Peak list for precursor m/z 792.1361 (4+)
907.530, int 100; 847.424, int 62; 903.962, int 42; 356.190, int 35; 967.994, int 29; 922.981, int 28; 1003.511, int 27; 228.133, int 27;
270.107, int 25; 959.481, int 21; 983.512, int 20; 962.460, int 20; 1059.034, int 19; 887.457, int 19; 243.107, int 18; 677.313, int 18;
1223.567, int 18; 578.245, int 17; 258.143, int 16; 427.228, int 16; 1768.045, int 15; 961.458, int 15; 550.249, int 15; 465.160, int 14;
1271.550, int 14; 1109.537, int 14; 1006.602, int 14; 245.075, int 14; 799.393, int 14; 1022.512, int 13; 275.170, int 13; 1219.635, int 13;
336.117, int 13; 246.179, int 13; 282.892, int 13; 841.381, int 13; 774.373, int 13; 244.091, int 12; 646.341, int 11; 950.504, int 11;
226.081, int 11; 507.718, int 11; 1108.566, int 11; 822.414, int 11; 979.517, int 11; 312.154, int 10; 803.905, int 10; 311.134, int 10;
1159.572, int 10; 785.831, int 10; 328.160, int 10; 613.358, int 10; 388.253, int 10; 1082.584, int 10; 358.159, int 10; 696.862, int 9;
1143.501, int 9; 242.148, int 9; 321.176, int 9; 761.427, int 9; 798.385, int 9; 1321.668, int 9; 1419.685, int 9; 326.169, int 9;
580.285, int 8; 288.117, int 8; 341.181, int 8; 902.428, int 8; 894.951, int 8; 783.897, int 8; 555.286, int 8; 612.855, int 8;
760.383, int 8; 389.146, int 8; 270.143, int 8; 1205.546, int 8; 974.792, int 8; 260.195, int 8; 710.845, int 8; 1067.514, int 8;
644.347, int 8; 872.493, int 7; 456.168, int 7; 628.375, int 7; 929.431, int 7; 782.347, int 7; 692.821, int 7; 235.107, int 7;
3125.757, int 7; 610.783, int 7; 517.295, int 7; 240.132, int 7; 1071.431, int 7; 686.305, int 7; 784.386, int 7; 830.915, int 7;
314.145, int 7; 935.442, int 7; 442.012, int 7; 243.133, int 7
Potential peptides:
* NLQAQNESM[Oxidation]QAQISSQATHVSHIEEIQK (0.99)
Share of listed intensity explained: 32%
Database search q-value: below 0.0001
Taxon: Sparus aurata
Neutral mass: 3164.515 Da
Peak annotations:
847.424  y15 2+
903.962  y16 2+
356.190  b3
967.994  y17 2+
1003.511  y18 2+
228.133  b2
959.481  y17-NH3 2+
983.512  y8
1059.034  y19-NH3 2+
258.143  y2-NH3
427.228  b4
275.170  y2
1219.635  y10
646.341  y5
803.905  y14 2+
328.160  internal QAQ
388.253  y3
1082.584  y9
894.951  y16-H2O 2+
555.286  b5
760.383  y13 2+
517.295  y4
314.145  internal AQN
Probable second peptide in the scan: GYDELVPHQISVVK [z=2] - y2 246.179, b3 336.117, b4 465.160, b5 578.245, b6 677.313, y8 907.530, y9 1006.602

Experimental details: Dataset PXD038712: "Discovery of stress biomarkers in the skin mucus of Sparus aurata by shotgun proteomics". The sample was taken from Sparus aurata. Conditions of this sample: material: skin mucus; treatment: hypoxia. Enzymatic digestion was performed using trypsin. MS used: Q Exactive.